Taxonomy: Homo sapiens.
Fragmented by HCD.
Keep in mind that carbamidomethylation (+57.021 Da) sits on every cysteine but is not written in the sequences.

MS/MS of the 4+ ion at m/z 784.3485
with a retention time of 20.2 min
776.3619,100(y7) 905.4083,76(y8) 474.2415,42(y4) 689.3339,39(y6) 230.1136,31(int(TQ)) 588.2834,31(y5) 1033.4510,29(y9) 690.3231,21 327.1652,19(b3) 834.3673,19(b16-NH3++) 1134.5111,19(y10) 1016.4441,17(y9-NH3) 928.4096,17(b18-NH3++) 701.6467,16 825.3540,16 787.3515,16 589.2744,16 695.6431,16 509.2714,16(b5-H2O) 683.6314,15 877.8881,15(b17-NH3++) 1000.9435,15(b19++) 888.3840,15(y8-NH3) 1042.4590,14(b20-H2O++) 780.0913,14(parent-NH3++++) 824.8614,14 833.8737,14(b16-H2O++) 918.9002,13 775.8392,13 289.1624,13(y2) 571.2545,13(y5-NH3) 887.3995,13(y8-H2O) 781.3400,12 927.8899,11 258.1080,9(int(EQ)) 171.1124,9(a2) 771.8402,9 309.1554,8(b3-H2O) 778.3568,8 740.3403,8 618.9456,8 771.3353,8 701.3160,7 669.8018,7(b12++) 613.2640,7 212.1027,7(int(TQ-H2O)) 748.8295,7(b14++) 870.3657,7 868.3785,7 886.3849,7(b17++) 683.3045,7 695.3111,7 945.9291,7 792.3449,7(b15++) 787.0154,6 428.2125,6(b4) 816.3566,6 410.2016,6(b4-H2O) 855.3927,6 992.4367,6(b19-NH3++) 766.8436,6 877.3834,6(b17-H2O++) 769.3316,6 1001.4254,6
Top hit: PTQTVEQDSSHQTGSTSTQTQESTNGQNR [99%]
Theoretical neutral mass: 3133.3780 Da
Matched intensity: 69%
Bond coverage: 14 of 28
Protein match: Cornulin (CRNN, Q9UBG3)